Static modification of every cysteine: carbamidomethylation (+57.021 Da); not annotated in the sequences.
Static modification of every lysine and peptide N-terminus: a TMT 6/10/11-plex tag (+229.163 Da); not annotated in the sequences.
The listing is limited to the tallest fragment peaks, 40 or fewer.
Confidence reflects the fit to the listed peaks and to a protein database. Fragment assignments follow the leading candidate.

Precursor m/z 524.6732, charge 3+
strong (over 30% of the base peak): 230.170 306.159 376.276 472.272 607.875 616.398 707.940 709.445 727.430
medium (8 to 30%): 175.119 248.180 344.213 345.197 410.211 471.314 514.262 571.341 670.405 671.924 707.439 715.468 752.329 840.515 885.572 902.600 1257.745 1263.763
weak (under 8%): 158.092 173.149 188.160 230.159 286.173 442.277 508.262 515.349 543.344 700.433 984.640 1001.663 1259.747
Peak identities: whole tag at 230.170, b1 at 344.213, y1 at 376.276, b2 at 472.272, y2-NH3 at 515.349, a3 at 543.344, b3 at 571.341, y3-NH3 at 616.398, b4 at 670.405, y4-NH3 at 715.468, b5 at 727.430, b6 at 840.515, y6-NH3 at 885.572, y6 at 902.600, y7-NH3 at 984.640, y7 at 1001.663
Call: NQVVGLVTRK
ID confidence: 99%
Mods: only the fixed ones; Error: +3.4 ppm; Protein: H(+)/Cl(-) exchange transporter 7 (CLCN7, P51798); Neutral mass: 1570.998 Da; Residues whose order the peaks leave open: V7-R9

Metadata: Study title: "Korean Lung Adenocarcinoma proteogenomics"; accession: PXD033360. The biological material was derived from Homo sapiens. Cryo-pulverized tissue lysed in 8 M urea, reduced, alkylated, LysC/trypsin digested, TMT 10-plex labelled, high-pH reversed-phase fractionated (24 fractions), nanoLC C18 50 cm, 180 min gradient, Q Exactive DDA HCD. Digestion protease: trypsin. Mass spectrometer Q Exactive, fragmentation HCD.